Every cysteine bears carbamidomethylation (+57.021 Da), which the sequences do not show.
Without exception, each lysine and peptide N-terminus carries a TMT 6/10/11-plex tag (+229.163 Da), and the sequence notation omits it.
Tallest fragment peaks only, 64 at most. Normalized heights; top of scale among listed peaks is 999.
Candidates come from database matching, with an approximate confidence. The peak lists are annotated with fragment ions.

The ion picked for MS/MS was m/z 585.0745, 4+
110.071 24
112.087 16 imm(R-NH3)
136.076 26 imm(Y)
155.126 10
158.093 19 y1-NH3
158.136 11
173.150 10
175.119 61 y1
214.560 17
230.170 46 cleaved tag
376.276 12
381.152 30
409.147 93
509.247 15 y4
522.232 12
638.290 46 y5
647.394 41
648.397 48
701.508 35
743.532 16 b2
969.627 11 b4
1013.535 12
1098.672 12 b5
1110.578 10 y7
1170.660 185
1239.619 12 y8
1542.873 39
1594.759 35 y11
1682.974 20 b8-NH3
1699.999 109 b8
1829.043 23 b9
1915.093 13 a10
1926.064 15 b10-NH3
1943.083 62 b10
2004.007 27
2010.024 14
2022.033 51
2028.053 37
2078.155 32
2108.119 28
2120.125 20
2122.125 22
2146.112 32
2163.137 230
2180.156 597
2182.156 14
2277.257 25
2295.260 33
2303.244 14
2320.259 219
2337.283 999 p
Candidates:
1) KRPEEEKDENYGR, near certain, 99%
Mods: only the fixed ones; Formula: C92[13C]12H168N25[15N]3O32; Theoretical neutral mass: 2336.2693 Da; Precursor mass error: -0.2 ppm; Backbone bonds with an ion: 8 of 12; Protein: Sciellin (SCEL, O95171); Species: Homo sapiens; Residues whose order the peaks leave open: K1-R2, P3-E4, K7-D8, Y11-G12

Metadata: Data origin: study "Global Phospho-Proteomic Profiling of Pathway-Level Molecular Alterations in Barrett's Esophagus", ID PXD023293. Sample: Homo sapiens. Recorded for this sample: material: esophageal biopsy; multiplexed: Barrett's esophagus, paired adjacent normal and non-Barrett's control biopsies. The enzyme used for digestion was trypsin. Instrument: Q Exactive HF-X. Fragments with a clear isotope pattern were recalculated as singly charged ions.